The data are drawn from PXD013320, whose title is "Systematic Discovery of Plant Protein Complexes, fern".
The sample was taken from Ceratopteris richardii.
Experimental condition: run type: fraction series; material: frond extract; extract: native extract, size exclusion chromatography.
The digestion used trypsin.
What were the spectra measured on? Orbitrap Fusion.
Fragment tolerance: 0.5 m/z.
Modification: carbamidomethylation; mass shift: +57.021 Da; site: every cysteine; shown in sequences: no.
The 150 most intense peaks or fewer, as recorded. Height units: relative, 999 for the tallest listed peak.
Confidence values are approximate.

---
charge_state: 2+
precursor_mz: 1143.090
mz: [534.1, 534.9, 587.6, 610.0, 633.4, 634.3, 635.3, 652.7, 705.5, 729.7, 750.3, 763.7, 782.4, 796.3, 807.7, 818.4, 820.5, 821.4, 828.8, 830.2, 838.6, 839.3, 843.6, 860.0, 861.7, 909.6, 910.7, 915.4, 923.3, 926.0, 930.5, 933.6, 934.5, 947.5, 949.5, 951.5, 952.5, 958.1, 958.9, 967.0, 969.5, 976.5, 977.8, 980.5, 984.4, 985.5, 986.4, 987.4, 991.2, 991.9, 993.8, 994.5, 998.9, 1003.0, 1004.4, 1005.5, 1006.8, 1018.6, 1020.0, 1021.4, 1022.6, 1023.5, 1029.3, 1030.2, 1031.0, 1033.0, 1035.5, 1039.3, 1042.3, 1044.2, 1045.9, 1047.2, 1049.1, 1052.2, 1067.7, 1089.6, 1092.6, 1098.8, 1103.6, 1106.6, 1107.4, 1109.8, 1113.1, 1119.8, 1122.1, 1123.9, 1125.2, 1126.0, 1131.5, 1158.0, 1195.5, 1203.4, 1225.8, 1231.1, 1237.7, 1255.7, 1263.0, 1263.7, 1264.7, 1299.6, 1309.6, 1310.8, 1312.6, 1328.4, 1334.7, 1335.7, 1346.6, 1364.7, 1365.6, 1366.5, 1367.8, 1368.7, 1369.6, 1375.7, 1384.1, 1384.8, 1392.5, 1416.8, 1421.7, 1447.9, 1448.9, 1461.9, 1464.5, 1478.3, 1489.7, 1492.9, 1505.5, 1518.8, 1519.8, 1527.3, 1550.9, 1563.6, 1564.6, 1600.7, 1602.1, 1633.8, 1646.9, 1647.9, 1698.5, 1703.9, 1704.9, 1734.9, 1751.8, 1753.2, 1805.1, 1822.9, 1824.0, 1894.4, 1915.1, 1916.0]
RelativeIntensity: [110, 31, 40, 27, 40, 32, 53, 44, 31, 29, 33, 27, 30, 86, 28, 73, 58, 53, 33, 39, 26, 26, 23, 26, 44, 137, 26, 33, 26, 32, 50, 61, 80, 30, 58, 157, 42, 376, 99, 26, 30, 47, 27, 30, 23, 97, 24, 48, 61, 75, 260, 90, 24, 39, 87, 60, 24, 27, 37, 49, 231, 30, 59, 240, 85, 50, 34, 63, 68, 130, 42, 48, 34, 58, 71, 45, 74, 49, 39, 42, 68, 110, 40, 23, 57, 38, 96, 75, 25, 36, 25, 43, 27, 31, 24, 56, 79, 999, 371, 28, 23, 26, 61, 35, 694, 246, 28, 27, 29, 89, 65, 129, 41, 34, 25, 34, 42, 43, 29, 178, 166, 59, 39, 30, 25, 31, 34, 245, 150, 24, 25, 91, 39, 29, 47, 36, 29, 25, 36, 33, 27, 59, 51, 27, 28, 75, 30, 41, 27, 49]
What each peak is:
* 534.1 = y(5)
* 633.4 = y(6) +V
* 796.3 = y(7) +Y
* 909.6 = y(8) +L
* 1109.8 = y(10) +SI
* 1263.7 = y(12) +PG
* 1334.7 = y(13) +A
* 1447.9 = y(14) +I
* 1518.8 = y(15) +A
* 1646.9 = y(16) +Q
* 1703.9 = y(17) +G
* 958.1 = y(19)(2+) +PN
* 993.8 = y(20)(2+) +A
* 951.5 = b(10)
* 1119.8 = b(12) +AP
* 1489.7 = b(16)
* 1822.9 = b(19) +YVA
* 750.3 = b(8)-NH3
* 820.5 = b(9)-H2O
* 933.6 = b(10)-H2O
* 934.5 = b(10)-NH3
* 1734.9 = b(18)-NH3
* 1805.1 = b(19)-H2O
* 994.5 = a(11)
* 1004.4 = b(11)-H2O or y(9)-H2O
* 1022.6 = y(9) or b(11)
* 534.9 = y(5)+i
* 910.7 = y(8)+i
* 952.5 = b(10)+i
* 1264.7 = y(12)+i
* 1335.7 = y(13)+i
* 1448.9 = y(14)+i
* 1519.8 = y(15)+i
* 1647.9 = y(16)+i
* 1704.9 = y(17)+i
* 1824.0 = b(19)+i
What it could be:
- EVAAPNGQAIAPGSILYVAACGR (confidence 0.99)
PTMs: only the fixed ones
Molecular formula: C99H161N29O31S
Monoisotopic mass: 2284.1634 Da
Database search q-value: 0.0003